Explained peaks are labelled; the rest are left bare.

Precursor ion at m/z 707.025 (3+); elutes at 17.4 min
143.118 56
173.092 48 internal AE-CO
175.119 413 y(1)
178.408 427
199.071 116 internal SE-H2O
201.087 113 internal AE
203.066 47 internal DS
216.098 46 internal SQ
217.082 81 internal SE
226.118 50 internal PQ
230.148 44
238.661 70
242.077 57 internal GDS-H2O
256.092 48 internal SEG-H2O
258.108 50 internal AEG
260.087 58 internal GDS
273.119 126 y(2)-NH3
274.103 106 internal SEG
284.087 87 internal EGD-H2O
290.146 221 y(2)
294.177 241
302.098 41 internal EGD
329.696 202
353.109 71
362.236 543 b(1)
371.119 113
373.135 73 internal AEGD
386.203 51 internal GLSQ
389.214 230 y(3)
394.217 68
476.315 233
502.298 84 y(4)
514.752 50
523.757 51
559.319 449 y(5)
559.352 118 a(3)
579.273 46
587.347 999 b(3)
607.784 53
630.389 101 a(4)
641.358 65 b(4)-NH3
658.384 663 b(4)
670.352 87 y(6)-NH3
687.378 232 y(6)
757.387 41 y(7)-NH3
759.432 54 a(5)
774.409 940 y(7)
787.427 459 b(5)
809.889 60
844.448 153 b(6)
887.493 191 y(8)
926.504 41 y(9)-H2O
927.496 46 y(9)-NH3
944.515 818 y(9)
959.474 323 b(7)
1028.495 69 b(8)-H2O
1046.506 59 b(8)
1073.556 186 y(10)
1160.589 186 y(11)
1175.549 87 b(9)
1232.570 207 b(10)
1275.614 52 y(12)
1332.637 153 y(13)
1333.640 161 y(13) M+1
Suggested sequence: [+304.2071]-GPQAEGDSEGLSQGLVDR
Probability: 0.99
Modifications: a TMTpro tag on the N-terminus | Chemical formula: C81[13C]7H144N24[15N]2O34 | Intensity explained: 84% | Backbone bonds with an ion: 16 of 17 | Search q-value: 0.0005 | Source protein: Chromogranin-A (CHGA, P10645) | Species: Homo sapiens | Measured neutral mass: 2118.053 Da | Residues the ladder does not order: P2-Q3

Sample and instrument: Material from Homo sapiens was analysed. The digesting enzyme was trypsin. The fragmentation method was HCD, and the measurements were made on Orbitrap Fusion Lumos.